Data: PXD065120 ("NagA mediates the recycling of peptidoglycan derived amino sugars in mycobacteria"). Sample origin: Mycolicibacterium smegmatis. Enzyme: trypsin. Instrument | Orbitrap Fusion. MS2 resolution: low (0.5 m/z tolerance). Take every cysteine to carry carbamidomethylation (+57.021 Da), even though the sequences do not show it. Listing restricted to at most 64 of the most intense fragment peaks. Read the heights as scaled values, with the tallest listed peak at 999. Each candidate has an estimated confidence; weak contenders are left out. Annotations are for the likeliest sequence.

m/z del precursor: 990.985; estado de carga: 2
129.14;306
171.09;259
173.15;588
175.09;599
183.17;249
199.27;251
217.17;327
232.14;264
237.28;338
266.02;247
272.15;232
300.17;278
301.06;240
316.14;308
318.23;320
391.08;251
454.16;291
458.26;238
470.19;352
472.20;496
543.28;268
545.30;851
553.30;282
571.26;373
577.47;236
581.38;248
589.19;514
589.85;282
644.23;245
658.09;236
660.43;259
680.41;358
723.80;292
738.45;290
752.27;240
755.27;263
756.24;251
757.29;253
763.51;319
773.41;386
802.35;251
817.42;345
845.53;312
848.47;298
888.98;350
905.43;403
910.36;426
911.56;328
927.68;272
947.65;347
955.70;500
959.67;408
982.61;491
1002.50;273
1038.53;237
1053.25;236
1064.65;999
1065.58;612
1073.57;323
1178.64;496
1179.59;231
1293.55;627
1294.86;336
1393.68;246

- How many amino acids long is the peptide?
  19 amino acid residues.

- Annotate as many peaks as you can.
  1064.65 (y10+), 545.30 (y5+), 1293.55 (y12+), 1065.58 (y10+ iso1), 175.09 (y1+), 173.15 (b2+), 589.19 (b6+), 472.20 (b5-H2O+), 1178.64 (y11+), 910.36 (y8+), 905.43 (y17++), 773.41 (y7+), 571.26 (b6-H2O+), 589.85 (y11++), 755.27 (y7-H2O+), 660.43 (y6+ or a7+), 272.15 (y2-H2O+), 1179.59 (y11+ iso1)

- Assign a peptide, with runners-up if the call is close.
  TATSEVVDNPGHLDAALDR
Assignment confidence: secure

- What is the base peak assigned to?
  The identity of the m/z 1064.65 peak is y10+: the last 10 residues (PGHLDAALDR), charge 1+.

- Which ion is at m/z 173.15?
  Peak m/z 173.15 -> b2+: the first 2 residues (TA), charge 1+.